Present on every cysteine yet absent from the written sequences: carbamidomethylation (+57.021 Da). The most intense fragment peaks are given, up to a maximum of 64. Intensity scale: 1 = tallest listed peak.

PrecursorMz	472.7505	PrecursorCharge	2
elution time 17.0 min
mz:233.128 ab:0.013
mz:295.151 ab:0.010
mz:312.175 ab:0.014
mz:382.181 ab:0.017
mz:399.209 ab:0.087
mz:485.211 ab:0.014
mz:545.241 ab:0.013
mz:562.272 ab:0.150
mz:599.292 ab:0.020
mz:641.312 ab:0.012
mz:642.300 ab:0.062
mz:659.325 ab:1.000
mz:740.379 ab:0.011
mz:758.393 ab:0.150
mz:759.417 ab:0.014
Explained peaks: 312.175 y2, 399.209 y3, 562.272 y4, 659.325 y5, 758.393 y6, 295.151 y2-NH3, 382.181 y3-NH3, 545.241 y4-NH3, 641.312 y5-H2O, 642.300 y5-NH3, 740.379 y6-H2O, 485.211 internal PYSH
Candidate peptides:
#1 SVVPYSHR (99%)
Modified residues: none; Elemental formula: C42H65N13O12; Intensity explained: 97%; Taxon: Caulobacter vibrioides; Observed mass: 943.486 Da

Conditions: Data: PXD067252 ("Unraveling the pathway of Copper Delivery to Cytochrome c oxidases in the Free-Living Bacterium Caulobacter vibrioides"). Material from Caulobacter vibrioides NA1000 was analysed. Experimental condition: strain: NA1000; material: whole cells. Enzyme: trypsin. Run on timsTOF Pro.